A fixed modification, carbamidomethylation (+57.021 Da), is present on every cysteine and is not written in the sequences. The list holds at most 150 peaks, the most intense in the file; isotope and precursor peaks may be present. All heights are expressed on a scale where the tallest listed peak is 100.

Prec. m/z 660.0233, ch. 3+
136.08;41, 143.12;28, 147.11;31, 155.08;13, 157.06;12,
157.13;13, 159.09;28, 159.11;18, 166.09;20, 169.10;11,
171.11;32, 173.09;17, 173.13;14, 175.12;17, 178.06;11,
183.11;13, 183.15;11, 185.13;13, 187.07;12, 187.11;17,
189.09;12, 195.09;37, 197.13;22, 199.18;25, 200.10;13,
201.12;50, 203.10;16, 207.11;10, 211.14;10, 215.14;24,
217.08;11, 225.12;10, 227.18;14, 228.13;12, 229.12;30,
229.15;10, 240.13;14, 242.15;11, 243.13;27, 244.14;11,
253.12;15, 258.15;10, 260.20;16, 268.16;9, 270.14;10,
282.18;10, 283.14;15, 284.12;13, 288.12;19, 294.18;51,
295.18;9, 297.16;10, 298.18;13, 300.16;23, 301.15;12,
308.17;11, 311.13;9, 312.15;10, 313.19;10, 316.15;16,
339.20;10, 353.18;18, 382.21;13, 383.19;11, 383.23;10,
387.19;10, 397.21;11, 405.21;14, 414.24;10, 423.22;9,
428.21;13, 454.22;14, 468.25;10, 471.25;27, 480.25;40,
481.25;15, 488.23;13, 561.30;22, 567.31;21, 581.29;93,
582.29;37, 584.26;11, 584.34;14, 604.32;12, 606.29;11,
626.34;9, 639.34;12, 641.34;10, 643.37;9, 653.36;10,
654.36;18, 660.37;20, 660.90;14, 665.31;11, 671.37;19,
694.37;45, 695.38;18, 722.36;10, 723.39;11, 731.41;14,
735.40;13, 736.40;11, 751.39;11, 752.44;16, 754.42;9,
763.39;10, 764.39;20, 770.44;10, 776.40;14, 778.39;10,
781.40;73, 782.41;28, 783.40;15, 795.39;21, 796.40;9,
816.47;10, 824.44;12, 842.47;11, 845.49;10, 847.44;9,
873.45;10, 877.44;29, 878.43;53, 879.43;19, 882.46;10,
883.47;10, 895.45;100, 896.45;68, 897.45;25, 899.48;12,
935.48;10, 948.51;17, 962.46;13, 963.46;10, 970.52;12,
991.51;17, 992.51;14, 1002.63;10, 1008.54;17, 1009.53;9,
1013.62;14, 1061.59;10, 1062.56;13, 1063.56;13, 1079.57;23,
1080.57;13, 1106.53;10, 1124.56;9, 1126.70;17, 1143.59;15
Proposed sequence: AVEK(carb)LSVEALNSLTGEFK
Conf.: 90%
PTMs: carbamylation on K4 | Precursor error: +3.1 ppm | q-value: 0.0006 | Source protein: Creatine kinase M-type (CKM, P06732) | Measured neutral mass: 1977.048 Da
Ions assigned: 147.11 = y1, 294.18 = y2, 423.22 = y3, 480.25 = y4, 581.29 = y5, 694.37 = y6, 781.40 = y7, 895.45 = y8, 1008.54 = y9, 1079.57 = y10, 654.36 = y12²⁺, 171.11 = b2, 300.16 = b3, 471.25 = b4, 584.34 = b5, 671.37 = b6, 770.44 = b7, 899.48 = b8, 970.52 = b9, 405.21 = y3-H2O, 763.39 = y7-H2O, 764.39 = y7-NH3, 382.21 = y7-H2O²⁺, 877.44 = y8-H2O, 878.43 = y8-NH3, 991.51 = y9-NH3, 1062.56 = y10-NH3, 454.22 = b4-NH3, 567.31 = b5-NH3, 653.36 = b6-H2O, 752.44 = b7-H2O, 882.46 = b8-NH3, 143.12 = a2, 157.13 = internal AL-CO, 159.11 = internal SV-CO, 169.10 = internal SV-H2O, 173.13 = internal LS-CO, 183.11 = internal LS-H2O, 185.13 = internal AL, 187.07 = internal GE, 187.11 = internal SV, 197.13 = internal LT-H2O, 201.12 = internal LS, 215.14 = internal LT, 228.13 = internal LN, 229.12 = internal VE, 283.14 = internal EK(carb)-H2O, 288.12 = internal TGE, 301.15 = internal EK(carb), 316.15 = internal SVE, 387.19 = internal SVEA, 414.24 = internal EK(carb)L, 428.21 = internal EALN, 295.18 = y2 iso1, 481.25 = y4 iso1, 582.29 = y5 iso1, 695.38 = y6 iso1, 782.41 = y7 iso1, 879.43 = y8-NH3 iso1, 883.47 = b8-NH3 iso1, 896.45 = y8 iso1, 897.45 = y8 iso2, 992.51 = y9-NH3 iso1, 1009.53 = y9 iso1, 1063.56 = y10-NH3 iso1, 1080.57 = y10 iso1

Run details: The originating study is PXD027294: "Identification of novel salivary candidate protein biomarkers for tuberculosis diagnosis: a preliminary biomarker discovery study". Species: Homo sapiens. Sample details: material: saliva. Cleaved with trypsin. Acquisition details: instrument Q Exactive, fragmentation HCD.